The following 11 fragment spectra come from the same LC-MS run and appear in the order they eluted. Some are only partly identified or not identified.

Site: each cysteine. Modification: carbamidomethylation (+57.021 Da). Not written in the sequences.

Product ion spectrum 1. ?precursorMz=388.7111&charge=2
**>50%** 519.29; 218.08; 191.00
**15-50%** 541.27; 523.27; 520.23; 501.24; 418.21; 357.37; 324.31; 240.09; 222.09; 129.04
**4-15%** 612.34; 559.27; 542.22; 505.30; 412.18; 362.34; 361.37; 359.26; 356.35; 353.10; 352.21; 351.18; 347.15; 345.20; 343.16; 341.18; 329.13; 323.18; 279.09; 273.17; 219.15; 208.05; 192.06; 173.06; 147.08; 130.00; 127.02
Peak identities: 147.08 -> y1; 218.08 -> y2; 347.15 -> y3; 418.21 -> y4; 519.29 -> y5; 324.31 -> y6^2; 359.26 -> b3; 559.27 -> b5; 129.04 -> y1-18; 329.13 -> y3-18; 501.24 -> y5-18; 240.09 -> b2-18; 341.18 -> b3-18; 412.18 -> b4-18; 541.27 -> b5-18; 612.34 -> b6-18; 520.23 -> y5 isotope
Hits:
  EKTAEAK (98%)

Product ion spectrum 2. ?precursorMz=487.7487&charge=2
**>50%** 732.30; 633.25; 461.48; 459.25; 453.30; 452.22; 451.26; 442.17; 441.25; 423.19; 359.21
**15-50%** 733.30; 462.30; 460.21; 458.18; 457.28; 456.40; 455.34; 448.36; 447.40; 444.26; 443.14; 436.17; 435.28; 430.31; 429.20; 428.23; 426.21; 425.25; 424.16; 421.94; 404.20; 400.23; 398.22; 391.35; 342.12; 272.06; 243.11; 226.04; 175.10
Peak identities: 404.20 -> y3; 633.25 -> y5; 732.30 -> y6; 243.11 -> b2; 342.12 -> b3; 226.04 -> b2-17; 733.30 -> y6 isotope
Hits:
  NQVNDKEK (80%)

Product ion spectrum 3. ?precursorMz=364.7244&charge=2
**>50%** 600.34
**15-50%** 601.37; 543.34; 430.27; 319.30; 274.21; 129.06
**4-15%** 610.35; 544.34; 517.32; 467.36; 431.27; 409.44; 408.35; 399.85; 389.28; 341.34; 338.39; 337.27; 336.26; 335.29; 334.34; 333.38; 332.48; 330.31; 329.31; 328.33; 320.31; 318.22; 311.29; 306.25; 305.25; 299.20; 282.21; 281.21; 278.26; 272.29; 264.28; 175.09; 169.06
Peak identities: 175.09 -> y1; 430.27 -> y4; 543.34 -> y5; 272.29 -> y5^2; 600.34 -> y6; 299.20 -> b3; 467.36 -> b5; 169.06 -> b2-17; 281.21 -> b3-18; 282.21 -> b3-17; 431.27 -> y4 isotope; 544.34 -> y5 isotope; 601.37 -> y6 isotope
Hits:
  KGLAPSR (85%)

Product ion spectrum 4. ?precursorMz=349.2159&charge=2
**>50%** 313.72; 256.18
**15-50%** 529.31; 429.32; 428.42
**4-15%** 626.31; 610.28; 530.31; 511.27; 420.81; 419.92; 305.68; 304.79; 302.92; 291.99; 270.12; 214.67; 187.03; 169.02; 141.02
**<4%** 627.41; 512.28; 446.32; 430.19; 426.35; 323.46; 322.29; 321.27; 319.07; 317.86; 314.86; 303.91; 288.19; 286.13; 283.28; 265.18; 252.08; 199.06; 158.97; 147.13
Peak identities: 147.13 -> y1; 428.42 -> y4; 529.31 -> y5; 626.31 -> y6; 313.72 -> y6^2; 169.02 -> b2; 270.12 -> b3; 511.27 -> y5-18; 256.18 -> y5-18^2; 252.08 -> b3-18; 141.02 -> a2; 530.31 -> y5 isotope; 627.41 -> y6 isotope
Hits:
  APTPALK (65%)

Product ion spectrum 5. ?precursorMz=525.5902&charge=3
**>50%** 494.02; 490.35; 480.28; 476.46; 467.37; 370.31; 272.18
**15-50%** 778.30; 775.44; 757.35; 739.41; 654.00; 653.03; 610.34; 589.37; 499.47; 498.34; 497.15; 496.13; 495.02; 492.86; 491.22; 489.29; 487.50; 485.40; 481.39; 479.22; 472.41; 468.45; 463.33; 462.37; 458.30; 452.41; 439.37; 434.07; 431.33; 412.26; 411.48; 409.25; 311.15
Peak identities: 490.35 -> y4; 589.37 -> y5; 775.44 -> y7; 452.41 -> y8^2; 487.50 -> y12^3; 458.30 -> b7^2; 494.02 -> b8^2; 653.03 -> y11-18^2; 491.22 -> y4 isotope
Hits:
  DHQQYKDAVDTVR (75%)

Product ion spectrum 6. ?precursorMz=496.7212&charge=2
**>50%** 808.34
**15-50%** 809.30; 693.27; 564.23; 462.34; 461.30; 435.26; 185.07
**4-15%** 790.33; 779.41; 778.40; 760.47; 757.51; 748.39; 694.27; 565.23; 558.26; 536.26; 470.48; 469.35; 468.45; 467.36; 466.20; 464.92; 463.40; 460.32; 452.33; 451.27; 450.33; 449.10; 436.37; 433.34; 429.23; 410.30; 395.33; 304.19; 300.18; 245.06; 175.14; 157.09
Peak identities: 175.14 -> y1; 304.19 -> y2; 435.26 -> y3; 564.23 -> y4; 693.27 -> y5; 808.34 -> y6; 461.30 -> y7^2; 185.07 -> b2; 300.18 -> b3; 429.23 -> b4; 558.26 -> b5; 157.09 -> y1-18 or a2; 790.33 -> y6-18 or a7; 436.37 -> y3 isotope; 565.23 -> y4 isotope; 694.27 -> y5 isotope; 809.30 -> y6 isotope
Hits:
  ALDEEMER (99%)

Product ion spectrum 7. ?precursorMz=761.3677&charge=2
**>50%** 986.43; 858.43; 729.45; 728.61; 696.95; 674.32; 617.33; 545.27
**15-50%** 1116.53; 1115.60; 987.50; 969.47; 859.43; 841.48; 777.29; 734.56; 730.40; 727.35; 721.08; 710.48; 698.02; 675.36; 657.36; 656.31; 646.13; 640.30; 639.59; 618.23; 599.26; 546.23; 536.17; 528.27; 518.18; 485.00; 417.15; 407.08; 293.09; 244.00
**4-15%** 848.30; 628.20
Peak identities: no assignments
Hits: unidentified

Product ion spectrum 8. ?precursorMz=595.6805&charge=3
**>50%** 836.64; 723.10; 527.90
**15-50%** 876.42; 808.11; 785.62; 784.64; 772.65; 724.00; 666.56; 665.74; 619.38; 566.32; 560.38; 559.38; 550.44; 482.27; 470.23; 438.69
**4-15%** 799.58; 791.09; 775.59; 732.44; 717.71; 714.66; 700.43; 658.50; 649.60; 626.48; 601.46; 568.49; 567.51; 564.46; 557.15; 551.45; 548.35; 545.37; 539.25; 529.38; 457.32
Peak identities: 545.37 -> y10^2; 723.10 -> y14^2; 772.65 -> y15^2; 808.11 -> y16^2; 836.64 -> y17^2; 566.32 -> b7-17
Hits:
  LGAVNGALLAIKPTDFGK (99%)

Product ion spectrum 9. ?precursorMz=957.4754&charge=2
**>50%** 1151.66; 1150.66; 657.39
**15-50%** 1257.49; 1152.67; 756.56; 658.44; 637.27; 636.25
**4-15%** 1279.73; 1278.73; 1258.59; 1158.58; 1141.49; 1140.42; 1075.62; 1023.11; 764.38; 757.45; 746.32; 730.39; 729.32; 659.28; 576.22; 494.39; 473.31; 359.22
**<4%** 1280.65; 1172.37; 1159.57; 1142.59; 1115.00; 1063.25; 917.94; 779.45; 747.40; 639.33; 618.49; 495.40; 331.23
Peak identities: no assignments
Hits: unknown

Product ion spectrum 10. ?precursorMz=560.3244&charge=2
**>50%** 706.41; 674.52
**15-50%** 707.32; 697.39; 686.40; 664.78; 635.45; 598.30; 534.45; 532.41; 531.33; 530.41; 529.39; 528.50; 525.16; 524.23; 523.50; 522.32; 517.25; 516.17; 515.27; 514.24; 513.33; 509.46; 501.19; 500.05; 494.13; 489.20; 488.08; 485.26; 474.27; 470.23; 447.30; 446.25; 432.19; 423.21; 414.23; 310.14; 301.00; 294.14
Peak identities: no assignments
Hits: not identified

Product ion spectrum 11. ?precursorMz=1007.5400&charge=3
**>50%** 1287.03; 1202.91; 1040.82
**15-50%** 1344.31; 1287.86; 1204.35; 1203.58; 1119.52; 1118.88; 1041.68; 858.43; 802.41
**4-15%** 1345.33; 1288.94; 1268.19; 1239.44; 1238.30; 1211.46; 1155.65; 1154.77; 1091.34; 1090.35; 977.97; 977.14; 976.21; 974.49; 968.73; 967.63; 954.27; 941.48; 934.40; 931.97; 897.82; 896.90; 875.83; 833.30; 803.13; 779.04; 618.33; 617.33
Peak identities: 974.49 -> y9; 779.04 -> y14^2; 1040.82 -> y19^2; 1090.35 -> y20^2; 1118.88 -> y21^2; 1202.91 -> y23^2; 802.41 -> y23^3; 1238.30 -> y24^2; 1287.03 -> y25^2; 858.43 -> y25^3; 1344.31 -> y26^2; 896.90 -> y26^3; 934.40 -> y27^3; 617.33 -> b6; 941.48 -> b10; 618.33 -> b6 isotope
Hits:
  GYLDPAPAGVPLSLLPVDRDAPFQALEAK (90%)

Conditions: Sampled organism(s): Trypanosoma cruzi Dm28c. Experimental condition: strain: Dm28c; genotype: wild type. Proteins were digested with trypsin. MS/MS acquired on LTQ Orbitrap XL ETD. Fragment masses are of low resolution, good to about 0.5 m/z.